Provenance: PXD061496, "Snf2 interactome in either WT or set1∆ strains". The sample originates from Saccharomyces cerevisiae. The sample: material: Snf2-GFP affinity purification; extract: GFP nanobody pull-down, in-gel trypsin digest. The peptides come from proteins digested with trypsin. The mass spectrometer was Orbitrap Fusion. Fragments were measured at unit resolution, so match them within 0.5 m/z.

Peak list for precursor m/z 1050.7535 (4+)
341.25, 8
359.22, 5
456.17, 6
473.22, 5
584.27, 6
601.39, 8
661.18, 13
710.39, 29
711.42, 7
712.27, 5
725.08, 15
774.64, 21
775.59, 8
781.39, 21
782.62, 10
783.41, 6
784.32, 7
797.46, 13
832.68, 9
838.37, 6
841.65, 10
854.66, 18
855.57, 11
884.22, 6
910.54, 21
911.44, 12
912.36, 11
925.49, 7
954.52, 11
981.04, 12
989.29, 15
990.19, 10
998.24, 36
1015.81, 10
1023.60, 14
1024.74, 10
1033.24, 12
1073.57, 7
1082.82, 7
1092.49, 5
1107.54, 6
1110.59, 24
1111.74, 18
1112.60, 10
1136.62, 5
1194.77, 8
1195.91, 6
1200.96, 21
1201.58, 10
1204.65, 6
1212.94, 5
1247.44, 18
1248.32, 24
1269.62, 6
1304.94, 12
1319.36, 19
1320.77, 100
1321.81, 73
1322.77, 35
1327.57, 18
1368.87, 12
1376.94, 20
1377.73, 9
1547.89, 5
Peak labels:
| m/z | ion |
|---|---|
| 710.39 | y5 |
| 781.39 | y6 +A |
| 910.54 | y7 +E |
| 1023.60 | y8 +I |
| 1110.59 | y9 +S |
| 1320.77 | y11 +PI |
| 725.08 | y12²⁺ +K |
| 1547.89 | y13 +V |
| 774.64 | y13²⁺ |
| 1247.44 | y22²⁺ |
| 1304.94 | y23²⁺ +N[Deamidated] |
| 1015.81 | y27³⁺ |
| 1200.96 | y32³⁺ |
| 359.22 | b3 +NPF |
| 473.22 | b4 +N |
| 601.39 | b5 +K |
| 925.49 | b8 +PNI |
| 854.66 | b15²⁺ |
| 1269.62 | b23²⁺ |
| 1327.57 | b24²⁺ +D |
| 1376.94 | b25²⁺ +V |
| 341.25 | b3-H2O |
| 584.27 | b5-NH3 |
| 711.42 | y5 isotope |
| 911.44 | y7 isotope |
| 1024.74 | y8 isotope |
| 1111.74 | y9 isotope |
| 1321.81 | y11 isotope |
Sequence: NPFNKPNIETGENHN[Deamidated]GQSISNEN[Deamidated]DVKPISIEAPQFYR (speculative) / NPFNKPNIETGENHN[Deamidated]GQSISN[Deamidated]ENDVKPISIEAPQFYR (speculative) / NPFNKPNIETGEN[Deamidated]HN[Deamidated]GQSISNENDVKPISIEAPQFYR (speculative) / NPFNKPNIETGENHN[Deamidated]GQ[Deamidated]SISNENDVKPISIEAPQFYR (speculative)
These differ only in where the modification sits.
Precursor neutral mass: 4198.985 Da